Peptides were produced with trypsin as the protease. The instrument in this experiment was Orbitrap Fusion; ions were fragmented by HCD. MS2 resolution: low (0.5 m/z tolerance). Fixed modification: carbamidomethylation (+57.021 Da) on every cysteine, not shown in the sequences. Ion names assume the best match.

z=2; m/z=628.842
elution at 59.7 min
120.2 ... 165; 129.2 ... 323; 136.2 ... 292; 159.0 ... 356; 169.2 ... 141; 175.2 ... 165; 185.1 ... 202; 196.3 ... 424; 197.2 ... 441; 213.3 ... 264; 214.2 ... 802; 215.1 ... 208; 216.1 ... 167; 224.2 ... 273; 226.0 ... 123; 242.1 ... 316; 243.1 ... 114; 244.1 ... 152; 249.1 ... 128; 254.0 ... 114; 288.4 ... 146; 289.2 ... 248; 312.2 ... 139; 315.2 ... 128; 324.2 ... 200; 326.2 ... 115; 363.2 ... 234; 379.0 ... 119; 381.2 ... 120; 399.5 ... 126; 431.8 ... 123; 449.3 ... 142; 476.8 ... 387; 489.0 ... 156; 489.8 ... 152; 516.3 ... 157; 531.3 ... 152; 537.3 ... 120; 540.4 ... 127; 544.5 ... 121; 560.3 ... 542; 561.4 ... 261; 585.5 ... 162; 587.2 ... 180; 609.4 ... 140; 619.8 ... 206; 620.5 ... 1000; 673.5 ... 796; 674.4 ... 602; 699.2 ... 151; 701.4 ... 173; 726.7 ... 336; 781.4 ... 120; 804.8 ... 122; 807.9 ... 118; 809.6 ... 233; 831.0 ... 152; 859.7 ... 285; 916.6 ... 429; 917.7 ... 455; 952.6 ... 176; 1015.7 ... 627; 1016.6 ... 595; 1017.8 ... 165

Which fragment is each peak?
y1 (175.2); y3 (289.2); y6 (560.3); y7 (673.5); y8 (859.7); y9 (916.6); y10 (1015.7); b2 (242.1); b2-H2O (224.2); b3-NH3 (324.2); b4-NH3 (381.2); a2 or y2-H2O (214.2); precursor-H2O^2 (619.8); imm W (159.0); y6+i (561.4)

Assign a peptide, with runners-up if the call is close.
QIVGWIAAEGGR (secure, 99%)

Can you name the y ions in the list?
y1, y3, y6, y7, y8, y9 and y10.

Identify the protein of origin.
Acetylglutamate kinase (argB, A0A1P8QUI4), residues 111 to 122.